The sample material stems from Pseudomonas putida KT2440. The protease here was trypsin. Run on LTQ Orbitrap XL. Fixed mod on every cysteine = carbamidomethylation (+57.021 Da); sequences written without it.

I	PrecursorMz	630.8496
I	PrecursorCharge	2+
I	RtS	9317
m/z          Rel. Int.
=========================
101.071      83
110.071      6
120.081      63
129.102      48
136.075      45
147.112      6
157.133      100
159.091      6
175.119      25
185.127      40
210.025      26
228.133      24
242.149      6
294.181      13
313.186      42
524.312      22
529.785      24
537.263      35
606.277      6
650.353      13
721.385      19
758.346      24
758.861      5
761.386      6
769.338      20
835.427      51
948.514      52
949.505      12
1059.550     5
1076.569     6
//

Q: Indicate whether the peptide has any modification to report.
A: Nope.

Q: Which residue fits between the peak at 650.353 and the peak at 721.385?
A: Difference 71.032, in line with alanine (A) (residue mass 71.037).

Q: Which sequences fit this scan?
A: ALQLNAINEFK
Match confidence: 99%

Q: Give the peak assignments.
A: 101.071 is imm Q, 120.081 is imm F, 129.102 is y1-H2O, 147.112 is y1, 157.133 is a2, 185.127 is b2, 228.133 is int. LN, 242.149 is int. LQ, 294.181 is y2, 313.186 is b3, 529.785 is y9-H2O 2+, 537.263 is y4, 650.353 is y5, 721.385 is y6, 835.427 is y7, 948.514 is y8, 949.505 is b9-H2O, 1059.550 is y9-NH3, 1076.569 is y9